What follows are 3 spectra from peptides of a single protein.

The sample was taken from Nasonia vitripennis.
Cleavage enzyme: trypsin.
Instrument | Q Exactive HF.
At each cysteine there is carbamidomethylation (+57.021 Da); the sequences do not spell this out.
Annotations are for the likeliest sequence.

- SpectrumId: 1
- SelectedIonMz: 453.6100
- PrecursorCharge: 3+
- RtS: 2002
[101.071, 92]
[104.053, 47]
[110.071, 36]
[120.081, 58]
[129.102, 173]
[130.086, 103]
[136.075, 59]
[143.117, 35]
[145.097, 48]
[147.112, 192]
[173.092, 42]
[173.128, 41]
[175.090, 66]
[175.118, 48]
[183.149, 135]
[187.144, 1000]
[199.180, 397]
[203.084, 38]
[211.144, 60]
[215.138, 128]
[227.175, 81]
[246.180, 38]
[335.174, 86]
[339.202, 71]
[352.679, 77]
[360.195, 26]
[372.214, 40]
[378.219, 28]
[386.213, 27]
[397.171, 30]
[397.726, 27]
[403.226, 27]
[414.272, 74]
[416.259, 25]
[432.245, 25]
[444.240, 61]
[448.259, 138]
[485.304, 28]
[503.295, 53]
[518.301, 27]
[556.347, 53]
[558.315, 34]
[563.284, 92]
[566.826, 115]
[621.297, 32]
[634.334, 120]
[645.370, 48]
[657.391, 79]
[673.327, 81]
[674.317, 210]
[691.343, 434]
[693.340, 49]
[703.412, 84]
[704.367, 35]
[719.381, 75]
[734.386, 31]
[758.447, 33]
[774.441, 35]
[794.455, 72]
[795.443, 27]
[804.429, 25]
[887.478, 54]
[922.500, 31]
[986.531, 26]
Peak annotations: 147.112 (y1); 246.180 (y2); 414.272 (y4); 485.304 (y5); 556.347 (y6); 657.391 (y7); 794.455 (y8); 397.726 (y8^2); 922.500 (y9); 518.301 (y10^2); 566.826 (y11^2); 378.219 (y11^3); 227.175 (b2); 129.102 (y1-H2O); 130.086 (y1-NH3); 558.315 (y11-NH3^2); 199.180 (a2); 339.202 (int. PIQ); 101.071 (imm Q); 110.071 (imm H)
Hits:
- IIPIQHTAAPAVK | very strong, 99%
Likely interfering peptide: TIQDIGMK (2+, m/z 453.24): 215.138 (b2); 335.174 (y3); 448.259 (y4); 563.284 (y5); 691.343 (y6); 804.429 (y7)

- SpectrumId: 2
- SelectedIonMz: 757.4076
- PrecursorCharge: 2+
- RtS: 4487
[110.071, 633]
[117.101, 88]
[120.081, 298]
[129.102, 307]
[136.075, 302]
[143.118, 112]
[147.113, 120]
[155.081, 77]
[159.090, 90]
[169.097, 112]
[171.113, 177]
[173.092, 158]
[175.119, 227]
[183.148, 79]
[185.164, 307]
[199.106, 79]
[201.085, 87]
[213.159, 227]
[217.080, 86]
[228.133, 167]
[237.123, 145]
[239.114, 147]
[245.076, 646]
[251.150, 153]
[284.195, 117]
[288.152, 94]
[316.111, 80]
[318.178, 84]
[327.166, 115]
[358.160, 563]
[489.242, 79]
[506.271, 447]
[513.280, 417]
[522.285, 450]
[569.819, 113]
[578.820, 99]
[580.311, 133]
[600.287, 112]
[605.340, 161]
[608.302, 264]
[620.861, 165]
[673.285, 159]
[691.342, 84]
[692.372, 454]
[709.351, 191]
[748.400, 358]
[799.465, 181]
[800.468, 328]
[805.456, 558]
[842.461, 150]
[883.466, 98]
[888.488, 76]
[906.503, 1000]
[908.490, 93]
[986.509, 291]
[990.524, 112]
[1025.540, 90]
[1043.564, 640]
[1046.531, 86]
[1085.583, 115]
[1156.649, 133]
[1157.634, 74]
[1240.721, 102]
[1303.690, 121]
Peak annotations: 175.119 (y1); 506.271 (y4); 605.340 (y5); 692.372 (y6); 805.456 (y7); 906.503 (y8); 1043.564 (y9); 522.285 (y9^2); 1156.649 (y10); 245.076 (b2); 358.160 (b3); 608.302 (b5); 709.351 (b6); 489.242 (y4-NH3); 888.488 (y8-H2O); 513.280 (y9-H2O^2); 569.819 (y10-H2O^2); 691.342 (b6-H2O); 990.524 (b9-H2O); 217.080 (a2); 580.311 (a5); 748.400 (prec-H2O^2); 239.114 (int. HT); 251.150 (int. LH); 110.071 (imm H); 120.081 (imm F)
Hits:
- DELLHTLSVPSFR | very strong, 99%

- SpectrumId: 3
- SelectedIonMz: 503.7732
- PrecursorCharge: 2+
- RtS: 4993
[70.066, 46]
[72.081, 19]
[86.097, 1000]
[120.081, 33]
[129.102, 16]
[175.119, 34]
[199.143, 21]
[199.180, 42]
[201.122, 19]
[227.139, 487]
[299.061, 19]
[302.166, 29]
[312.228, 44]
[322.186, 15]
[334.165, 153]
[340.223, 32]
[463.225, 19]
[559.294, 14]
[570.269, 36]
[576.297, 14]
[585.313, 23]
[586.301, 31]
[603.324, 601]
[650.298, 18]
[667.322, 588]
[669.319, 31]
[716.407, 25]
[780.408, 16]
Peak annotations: 175.119 (y1); 322.186 (y2); 570.269 (y4); 667.322 (y5); 334.165 (y5^2); 780.408 (y6); 227.139 (b2); 340.223 (b3); 603.324 (y5-CH4SO); 650.298 (y5-NH3); 302.166 (y5-CH4SO^2); 716.407 (y6-CH4SO); 199.143 (a2); 312.228 (a3); 70.066 (imm P); 86.097 (imm L/I); 120.081 (imm F)
Hits:
- (ac)-ALIPTM(ox)FR | very strong, 99%

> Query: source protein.
SHSP domain-containing protein (100114572, A0A7M7QS06).

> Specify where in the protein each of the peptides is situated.
ALIPTMFR (2-9), DELLHTLSVPSFR (33-45), IIPIQHTAAPAVK (155-167).

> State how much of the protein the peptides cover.
20% coverage, from 34 of 169 residues.